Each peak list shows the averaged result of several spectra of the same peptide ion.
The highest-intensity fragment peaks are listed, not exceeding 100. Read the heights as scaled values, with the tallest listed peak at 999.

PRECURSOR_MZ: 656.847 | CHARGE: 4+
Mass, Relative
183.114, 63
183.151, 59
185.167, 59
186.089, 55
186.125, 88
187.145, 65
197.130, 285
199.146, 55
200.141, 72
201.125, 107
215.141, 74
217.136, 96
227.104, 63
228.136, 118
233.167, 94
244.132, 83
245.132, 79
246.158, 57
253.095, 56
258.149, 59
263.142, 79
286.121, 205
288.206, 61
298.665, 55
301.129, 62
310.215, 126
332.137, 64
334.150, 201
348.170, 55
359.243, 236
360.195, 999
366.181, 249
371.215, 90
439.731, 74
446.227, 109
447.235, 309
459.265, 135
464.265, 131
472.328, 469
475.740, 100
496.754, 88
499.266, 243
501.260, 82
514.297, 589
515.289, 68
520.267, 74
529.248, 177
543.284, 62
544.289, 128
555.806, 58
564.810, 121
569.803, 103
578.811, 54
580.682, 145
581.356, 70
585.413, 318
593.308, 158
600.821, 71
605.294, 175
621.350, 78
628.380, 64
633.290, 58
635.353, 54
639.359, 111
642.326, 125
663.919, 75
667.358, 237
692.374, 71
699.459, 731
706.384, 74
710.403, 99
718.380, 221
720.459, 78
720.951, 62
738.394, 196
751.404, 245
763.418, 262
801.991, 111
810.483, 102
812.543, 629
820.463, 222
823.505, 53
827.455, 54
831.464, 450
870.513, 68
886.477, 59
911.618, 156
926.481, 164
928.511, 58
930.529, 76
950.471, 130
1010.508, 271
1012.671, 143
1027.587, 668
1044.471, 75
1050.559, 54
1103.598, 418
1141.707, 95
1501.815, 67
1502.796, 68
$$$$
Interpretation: RAEAAPAATGGGIPGMLPWPKVDFSK - 90%
Modifications: none; Intensity explained: 16%; Order not fixed by the main ion series: R1-A5, T9-G12, P14-L17, P18-W19, P20-K26
Annotation:
* 820.463 = y7
* 1103.598 = y9
* 1501.815 = y13
* 751.404 = y13²⁺
* 499.266 = b5
* 298.665 = b6²⁺
* 667.358 = b7
* 738.394 = b8
* 1010.508 = b12
* 706.384 = y6-NH3
* 827.455 = y15-H2O²⁺
* 439.731 = b10-H2O²⁺
* 496.754 = b12-H2O²⁺
* 639.359 = a7
* 710.403 = a8
* 1502.796 = y13 isotope

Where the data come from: The sample originates from Escherichia coli. Frag. method: HCD.